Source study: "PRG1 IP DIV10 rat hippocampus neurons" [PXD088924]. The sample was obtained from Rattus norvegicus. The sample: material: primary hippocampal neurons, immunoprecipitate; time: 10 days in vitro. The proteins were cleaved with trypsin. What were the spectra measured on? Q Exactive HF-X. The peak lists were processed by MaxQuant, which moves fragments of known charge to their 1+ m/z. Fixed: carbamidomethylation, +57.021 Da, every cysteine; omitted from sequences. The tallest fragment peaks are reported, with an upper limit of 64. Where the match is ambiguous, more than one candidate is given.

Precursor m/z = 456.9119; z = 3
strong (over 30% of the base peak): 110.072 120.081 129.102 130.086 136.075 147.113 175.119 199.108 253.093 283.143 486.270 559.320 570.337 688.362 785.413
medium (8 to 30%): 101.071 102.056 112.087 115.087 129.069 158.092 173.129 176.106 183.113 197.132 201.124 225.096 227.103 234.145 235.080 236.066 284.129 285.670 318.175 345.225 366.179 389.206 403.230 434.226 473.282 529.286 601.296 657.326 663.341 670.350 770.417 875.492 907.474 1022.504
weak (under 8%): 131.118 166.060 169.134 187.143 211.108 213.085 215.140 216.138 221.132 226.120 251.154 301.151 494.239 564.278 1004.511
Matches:
1) DHLQSGRLDLSK: high
Chemical formula: C57H97N19O20
Calculated monoisotopic mass: 1367.7157 Da
Mass error: -1.4 ppm
Bond coverage: 7 of 11
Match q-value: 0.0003
Precursor neutral mass: 1367.714 Da
Order not shown by the fragments: D1-H2, S5-L8
Marked peaks: {"101.071": "imm. Q", "110.072": "imm. H", "112.087": "imm. R-NH3", "129.102": "y1-H2O", "130.086": "y1-NH3", "147.113": "y1", "225.096": "a2", "234.145": "y2", "235.080": "b2-H2O", "253.093": "b2", "366.179": "b3", "494.239": "b4", "875.492": "y8", "907.474": "b8", "1022.504": "b9"}